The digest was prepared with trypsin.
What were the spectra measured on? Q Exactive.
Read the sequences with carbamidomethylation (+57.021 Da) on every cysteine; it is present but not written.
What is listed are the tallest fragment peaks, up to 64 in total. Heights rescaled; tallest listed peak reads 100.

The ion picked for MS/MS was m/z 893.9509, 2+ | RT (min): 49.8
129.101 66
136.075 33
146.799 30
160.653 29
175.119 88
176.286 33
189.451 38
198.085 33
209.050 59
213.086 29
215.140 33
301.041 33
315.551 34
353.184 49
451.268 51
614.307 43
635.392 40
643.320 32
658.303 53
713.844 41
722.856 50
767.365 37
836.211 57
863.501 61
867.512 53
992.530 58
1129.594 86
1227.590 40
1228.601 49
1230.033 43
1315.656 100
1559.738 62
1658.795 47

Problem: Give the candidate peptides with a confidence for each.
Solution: KVDEGEHEEVLAYLR
Estimated confidence: secure

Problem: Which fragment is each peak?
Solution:
136.075  imm. Y
175.119  y1
451.268  y3
635.392  y5
658.303  b6
713.844  y12-H2O++
722.856  y12++
863.501  y7
992.530  y8
1129.594  y9
1315.656  y11
1559.738  y13
1658.795  y14

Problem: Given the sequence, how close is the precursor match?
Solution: Theoretical m/z 893.9521; mass error -1.4 ppm.